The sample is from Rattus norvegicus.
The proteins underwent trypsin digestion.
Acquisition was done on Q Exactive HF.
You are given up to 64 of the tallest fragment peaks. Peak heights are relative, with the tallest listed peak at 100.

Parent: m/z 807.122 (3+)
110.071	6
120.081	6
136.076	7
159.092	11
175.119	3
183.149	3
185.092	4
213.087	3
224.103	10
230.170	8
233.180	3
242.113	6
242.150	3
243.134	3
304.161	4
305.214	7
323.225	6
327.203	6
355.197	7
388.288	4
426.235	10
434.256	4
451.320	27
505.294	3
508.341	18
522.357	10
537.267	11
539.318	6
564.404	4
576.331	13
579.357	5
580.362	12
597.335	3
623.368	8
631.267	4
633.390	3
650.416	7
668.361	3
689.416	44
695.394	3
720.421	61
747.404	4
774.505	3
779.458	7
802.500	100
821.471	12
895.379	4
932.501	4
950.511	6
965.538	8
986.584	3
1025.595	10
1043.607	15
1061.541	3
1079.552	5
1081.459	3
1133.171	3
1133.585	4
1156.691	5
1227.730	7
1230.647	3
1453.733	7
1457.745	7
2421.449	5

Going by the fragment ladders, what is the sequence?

Precursor m/z 807.122 at 3+ works out to 2418.344 Da neutral mass.

y series (read from the C-terminus; start 19.018, water plus a proton):
y1 451.320: +432.302 = K(+304.21)
y2 508.341: +57.021 = G
y3 623.368: +115.027 = D
y4 720.421: +97.053 = P
y5 821.471: +101.050 = T
y6 950.511: +129.040 = E
y7 1079.552: +129.041 = E
Intact peptide (MH+) less the final y ion: 1339.80 = an open gap

Reading the b ions from the N-terminus, with a proton (1.007) as the start:
b1 434.256: +433.249 = E with the terminal +304.21
b2 505.294: +71.038 = A
b3 576.331: +71.037 = A
b4 689.416: +113.085 = L/I
b5 802.500: +113.084 = L/I
b7 986.584: +184.084 = perhaps P + S (order unknown)
b8 1043.607: +57.023 = G
b9 1156.691: +113.084 = L/I
b10 1227.730: +71.039 = A

From b 1227.730, y 1079.552 and the neutral mass: 113.08 = L/I

Partial sequence: (tmtpro)-EAALL[184.084 Da]GLALEETPDGK(tmtpro). I and L are not distinguished.

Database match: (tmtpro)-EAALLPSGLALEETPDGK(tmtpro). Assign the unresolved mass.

184.084 Da is PS, whose residues add up to 184.085.
Calculated mass 2418.350 Da; observed 2418.344 Da.

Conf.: 0.99
Marked peaks: 185.092: internal PS; 213.087: internal PD; 224.103: internal PSG-H2O; 242.113: internal PSG; 242.150: internal GLA; 243.134: internal LE; 305.214: tag ion; 355.197: internal LPSG; 426.235: internal PSGLA; 434.256: b1; 451.320: y1; 505.294: b2; 508.341: y2; 539.318: internal PSGLAL; 576.331: b3; 623.368: y3; 689.416: b4; 720.421: y4; 774.505: a5; 802.500: b5; 821.471: y5; 932.501: y6-H2O; 950.511: y6; 986.584: b7; 1025.595: b8-H2O; 1043.607: b8; 1061.541: y7-H2O; 1079.552: y7; 1156.691: b9; 1227.730: b10